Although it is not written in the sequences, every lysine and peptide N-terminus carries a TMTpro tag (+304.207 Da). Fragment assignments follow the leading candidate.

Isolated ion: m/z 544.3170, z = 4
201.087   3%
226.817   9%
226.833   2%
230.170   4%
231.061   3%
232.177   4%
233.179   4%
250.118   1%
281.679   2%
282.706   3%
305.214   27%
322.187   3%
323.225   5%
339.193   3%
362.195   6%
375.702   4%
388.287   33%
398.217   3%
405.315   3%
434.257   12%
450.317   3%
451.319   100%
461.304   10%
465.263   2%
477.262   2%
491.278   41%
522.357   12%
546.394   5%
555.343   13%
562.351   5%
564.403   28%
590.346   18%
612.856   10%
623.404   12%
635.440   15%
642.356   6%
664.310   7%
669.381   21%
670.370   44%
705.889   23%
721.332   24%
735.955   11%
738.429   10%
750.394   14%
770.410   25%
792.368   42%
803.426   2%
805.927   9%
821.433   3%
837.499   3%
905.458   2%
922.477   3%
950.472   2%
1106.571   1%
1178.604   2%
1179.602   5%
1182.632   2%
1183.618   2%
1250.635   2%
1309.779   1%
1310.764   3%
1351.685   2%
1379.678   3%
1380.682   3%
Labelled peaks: y1 at 451.319, b7++ at 670.370, b2 at 491.278, y2 at 564.403, whole tag at 305.214, b9++ at 770.410, b8++ at 705.889, b3 at 590.346, y3 at 635.440, int(SKDD) at 750.394, b5++ at 555.343, b1 at 434.257, b6++ at 612.856, b10++ at 805.927, y2-H2O at 546.394, a3 at 562.351, int(AE) at 201.087, y2++ at 282.706, int(DD) at 231.061
Proposed peptide: EGVSKDDAEALK
Estimated confidence: secure
Molecular formula: C76[13C]21H163N17[15N]6O31
Calculated mass: 2173.2412 Da
Share of listed intensity explained: 58%
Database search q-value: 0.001
Measured neutral mass: 2173.239 Da
Order not shown by the fragments: S4-K5

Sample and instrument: Peptides were produced with trypsin as the protease. MS used: Orbitrap Fusion Lumos.